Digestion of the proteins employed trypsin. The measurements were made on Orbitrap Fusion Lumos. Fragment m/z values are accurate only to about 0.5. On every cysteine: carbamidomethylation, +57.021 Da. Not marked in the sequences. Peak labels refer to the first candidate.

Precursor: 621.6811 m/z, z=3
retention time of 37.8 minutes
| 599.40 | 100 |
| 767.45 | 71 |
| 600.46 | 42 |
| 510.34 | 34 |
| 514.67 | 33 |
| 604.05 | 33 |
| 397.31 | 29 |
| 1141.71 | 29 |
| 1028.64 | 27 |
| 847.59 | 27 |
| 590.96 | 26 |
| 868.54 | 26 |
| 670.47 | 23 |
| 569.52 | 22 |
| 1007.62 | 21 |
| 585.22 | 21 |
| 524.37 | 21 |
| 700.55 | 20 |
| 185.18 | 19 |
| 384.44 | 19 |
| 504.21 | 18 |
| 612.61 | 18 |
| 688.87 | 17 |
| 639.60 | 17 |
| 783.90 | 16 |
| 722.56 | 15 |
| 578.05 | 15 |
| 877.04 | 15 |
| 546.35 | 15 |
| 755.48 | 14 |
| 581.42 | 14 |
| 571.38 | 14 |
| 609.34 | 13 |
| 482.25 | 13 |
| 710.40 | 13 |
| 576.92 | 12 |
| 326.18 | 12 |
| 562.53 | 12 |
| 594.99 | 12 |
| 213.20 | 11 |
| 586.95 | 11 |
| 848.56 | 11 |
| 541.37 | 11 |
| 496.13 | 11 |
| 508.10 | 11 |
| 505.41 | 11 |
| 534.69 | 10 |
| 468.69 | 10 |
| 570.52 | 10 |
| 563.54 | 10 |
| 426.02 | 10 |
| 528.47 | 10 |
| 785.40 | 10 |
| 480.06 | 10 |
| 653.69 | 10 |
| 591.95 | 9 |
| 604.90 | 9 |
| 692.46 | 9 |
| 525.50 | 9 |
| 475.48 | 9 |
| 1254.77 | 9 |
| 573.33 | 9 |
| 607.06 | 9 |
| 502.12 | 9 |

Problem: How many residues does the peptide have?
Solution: The peptide is 17 residues long.

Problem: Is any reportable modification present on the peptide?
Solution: No, none to report.

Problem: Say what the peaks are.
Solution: y5 at 573.33; y6 at 670.47; y7 at 767.45; y7^2+ at 384.44; y8 at 868.54; y9 at 1028.64; y9^2+ at 514.67; y10 at 1141.71; y10^2+ at 571.38; y11 at 1254.77; b2 at 213.20; b6 at 609.34; b7 at 722.56; b13^2+ at 710.40; a2 at 185.18; a4 at 397.31; a6 at 581.42

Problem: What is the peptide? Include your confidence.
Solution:
1. LVPDLAIICTPPETVPK (99%)

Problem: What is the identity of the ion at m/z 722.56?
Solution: The ion b7 gives the peak at m/z 722.56; it corresponds to the first 7 residues (LVPDLAI), charge 1+.

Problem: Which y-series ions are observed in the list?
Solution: y5, y6, y7, y8, y9, y10 and y11.

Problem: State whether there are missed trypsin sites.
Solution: Zero missed sites.